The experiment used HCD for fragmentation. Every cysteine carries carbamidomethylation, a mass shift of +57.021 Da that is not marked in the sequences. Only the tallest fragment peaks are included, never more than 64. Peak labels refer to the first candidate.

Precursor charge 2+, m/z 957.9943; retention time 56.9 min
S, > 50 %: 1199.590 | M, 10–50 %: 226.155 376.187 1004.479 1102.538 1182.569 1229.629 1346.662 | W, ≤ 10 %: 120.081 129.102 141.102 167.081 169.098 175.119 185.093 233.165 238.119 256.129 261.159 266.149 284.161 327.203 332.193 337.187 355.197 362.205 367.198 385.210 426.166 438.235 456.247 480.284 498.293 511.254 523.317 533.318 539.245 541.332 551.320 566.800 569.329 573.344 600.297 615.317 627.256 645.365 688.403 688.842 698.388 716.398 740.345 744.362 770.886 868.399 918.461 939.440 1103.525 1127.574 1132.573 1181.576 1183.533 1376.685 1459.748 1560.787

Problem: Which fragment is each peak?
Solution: 261.159 y(2) | 332.193 y(3) | 573.344 y(5) | 918.461 y(8) | 1102.538 y(10) | 1199.590 y(11) | 600.297 y(11) 2+ | 1346.662 y(12) | 1459.748 y(13) | 1560.787 y(14) | 169.098 b(2) | 256.129 b(3) | 355.197 b(4) | 456.247 b(5) | 569.329 b(6) | 716.398 b(7) | 129.102 y(1)-H2O | 1181.576 y(11)-H2O | 1182.569 y(11)-NH3 | 238.119 b(3)-H2O | 337.187 b(4)-H2O | 438.235 b(5)-H2O | 551.320 b(6)-H2O | 698.388 b(7)-H2O | 141.102 a(2) | 327.203 a(4) | 541.332 a(6) | 688.403 a(7) | 167.081 internal PS-H2O | 185.093 internal PS | 266.149 internal PSV-H2O | 284.161 internal PSV | 362.205 internal TLF | 385.210 internal PSVT | 498.293 internal PSVTL | 645.365 internal PSVTLF | 120.081 imm(F)

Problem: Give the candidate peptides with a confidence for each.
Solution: APSVTLFPPSSEELQANK
Assignment confidence: near certain

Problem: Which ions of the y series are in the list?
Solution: y2, y3, y5, y8, y10, y11, y12, y13 and y14.